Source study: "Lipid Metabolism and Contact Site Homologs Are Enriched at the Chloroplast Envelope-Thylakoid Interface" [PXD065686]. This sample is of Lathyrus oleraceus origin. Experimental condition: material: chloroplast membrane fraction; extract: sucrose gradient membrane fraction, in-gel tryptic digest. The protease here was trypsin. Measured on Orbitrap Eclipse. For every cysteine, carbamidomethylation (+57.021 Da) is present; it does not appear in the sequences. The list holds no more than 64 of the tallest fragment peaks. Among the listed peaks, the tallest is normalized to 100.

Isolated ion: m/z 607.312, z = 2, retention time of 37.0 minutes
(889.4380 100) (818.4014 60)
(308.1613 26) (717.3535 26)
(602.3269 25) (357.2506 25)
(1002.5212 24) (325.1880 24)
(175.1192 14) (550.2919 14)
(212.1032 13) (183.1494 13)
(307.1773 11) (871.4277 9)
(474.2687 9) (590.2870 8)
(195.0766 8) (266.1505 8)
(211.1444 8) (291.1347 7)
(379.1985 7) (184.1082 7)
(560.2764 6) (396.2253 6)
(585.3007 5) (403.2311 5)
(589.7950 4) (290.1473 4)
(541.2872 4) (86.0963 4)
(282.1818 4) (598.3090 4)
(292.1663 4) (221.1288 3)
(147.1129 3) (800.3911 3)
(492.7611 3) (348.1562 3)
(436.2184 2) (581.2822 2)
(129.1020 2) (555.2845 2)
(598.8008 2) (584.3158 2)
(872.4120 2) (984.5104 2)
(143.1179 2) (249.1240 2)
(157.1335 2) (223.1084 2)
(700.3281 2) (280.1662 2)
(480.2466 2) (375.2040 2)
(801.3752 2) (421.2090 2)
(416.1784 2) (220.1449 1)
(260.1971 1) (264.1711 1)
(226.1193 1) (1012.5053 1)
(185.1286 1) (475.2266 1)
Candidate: NPLATDQALDR 0.99
Chemical formula: C50H84N16O19
Calculated monoisotopic mass: 1212.6099 Da
Explained intensity: 83%
Protein: Acyl-activating enzyme 16 (KIW84_071919, A0A9D4ZWQ7)
Position in protein: 532-542
Measured neutral mass: 1212.609 Da
Order not fixed by the main ion series: none
Fragment assignments: y1 = 175.12, y2 = 290.15, y3 = 403.23, y4 = 474.27, y5 = 602.33, y6 = 717.35, y7 = 818.40, y8 = 889.44, y9 = 1002.52, y10^2+ = 550.29, b2 = 212.10, b3 = 325.19, b4 = 396.23, y5-H2O = 584.32, y5-NH3 = 585.30, y6-NH3 = 700.33, y7-H2O = 800.39, y7-NH3 = 801.38, y8-H2O = 871.43, y8-NH3 = 872.41, y8-H2O^2+ = 436.22, y9-H2O = 984.51, y9-H2O^2+ = 492.76, y10-H2O^2+ = 541.29, b2-NH3 = 195.08, b3-H2O = 307.18, b3-NH3 = 308.16, b4-NH3 = 379.20, b5-NH3 = 480.25, a2 = 184.11, prec-H2O^2+ = 598.31, prec-NH3^2+ = 598.80, internal LA-CO = 157.13, internal PL-CO = 183.15, internal LA = 185.13, internal PL = 211.14, internal PLA = 282.18, internal ATDQ = 416.18, imm. L/I = 86.10